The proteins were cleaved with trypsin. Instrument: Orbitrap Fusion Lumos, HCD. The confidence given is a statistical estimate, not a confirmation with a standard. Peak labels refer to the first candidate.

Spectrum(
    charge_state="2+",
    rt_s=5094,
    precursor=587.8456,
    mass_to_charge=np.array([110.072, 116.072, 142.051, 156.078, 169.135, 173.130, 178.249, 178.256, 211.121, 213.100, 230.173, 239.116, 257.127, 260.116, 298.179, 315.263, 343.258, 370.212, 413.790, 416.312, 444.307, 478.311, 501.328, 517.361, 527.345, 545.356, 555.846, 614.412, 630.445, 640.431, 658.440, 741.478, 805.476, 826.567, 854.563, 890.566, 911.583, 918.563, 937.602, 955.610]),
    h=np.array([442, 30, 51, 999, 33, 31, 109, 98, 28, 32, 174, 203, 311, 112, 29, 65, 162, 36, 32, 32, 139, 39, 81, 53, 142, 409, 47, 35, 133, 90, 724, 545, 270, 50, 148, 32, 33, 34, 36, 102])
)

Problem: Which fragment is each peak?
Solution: immonium H = 110.072 | y1 = 156.078 | tag ion = 230.173 | y2-H2O = 239.116 | y2 = 257.127 | a1 = 315.263 | b1 = 343.258 | y3 = 370.212 | a2 = 416.312 | b2 = 444.307 | a3 = 517.361 | b3-H2O = 527.345 | b3 = 545.356 | p-CH4SO++ = 555.846 | a4 = 630.445 | b4-H2O = 640.431 | b4 = 658.440 | b5-CH4SO = 741.478 | b5 = 805.476 | b6-CH4SO = 854.563 | a6 = 890.566 | b6 = 918.563 | b7-CH4SO = 955.610

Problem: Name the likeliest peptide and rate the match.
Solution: [TMT6plex]-LTTLM[Oxidation]ITH (confident, 99%)